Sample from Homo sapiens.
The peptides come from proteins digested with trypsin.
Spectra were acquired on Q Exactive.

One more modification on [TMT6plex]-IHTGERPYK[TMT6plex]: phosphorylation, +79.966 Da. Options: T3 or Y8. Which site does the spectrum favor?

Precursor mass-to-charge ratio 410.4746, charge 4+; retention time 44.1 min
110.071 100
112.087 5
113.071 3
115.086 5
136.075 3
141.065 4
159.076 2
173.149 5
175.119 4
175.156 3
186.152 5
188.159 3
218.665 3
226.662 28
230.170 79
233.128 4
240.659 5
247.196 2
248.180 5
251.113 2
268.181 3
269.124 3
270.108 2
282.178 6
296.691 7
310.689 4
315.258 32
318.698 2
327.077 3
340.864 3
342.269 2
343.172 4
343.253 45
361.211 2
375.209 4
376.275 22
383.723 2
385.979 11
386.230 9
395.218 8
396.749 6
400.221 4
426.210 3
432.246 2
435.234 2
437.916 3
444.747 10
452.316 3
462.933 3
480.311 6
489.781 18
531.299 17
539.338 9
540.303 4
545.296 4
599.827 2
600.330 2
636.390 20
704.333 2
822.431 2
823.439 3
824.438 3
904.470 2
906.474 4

On the basis of y6 2+ at 489.781, y2 at 539.338 and y3 at 636.390, the site that fits is T3, not Y8. Site: T3. Peptide: [TMT6plex]-IHT[Phospho]GERPYK[TMT6plex].

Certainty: strong, 90%
Competing matches: [TMT6plex]-LHT[Phospho]GERPYK[TMT6plex] [very weak, 10%]
Explained peaks for the leading candidate:
110.071	imm. H
112.087	imm. R-NH3
136.075	imm. Y
230.170	intact tag
240.659	b2 2+
282.178	b3-H3PO4 2+
310.689	b4-H3PO4 2+
315.258	a1
318.698	y3 2+
343.172	internal GER
343.253	b1
375.209	b5-H3PO4 2+
376.275	y1
385.979	precursor-H3PO4 4+
386.230	precursor-H3PO4 4+ isotope
396.749	y4 2+
452.316	a2
480.311	b2
489.781	y6 2+
531.299	y7-H3PO4 2+
539.338	y2
599.827	y8-H3PO4 2+
600.330	y8-H3PO4 2+ isotope
636.390	y3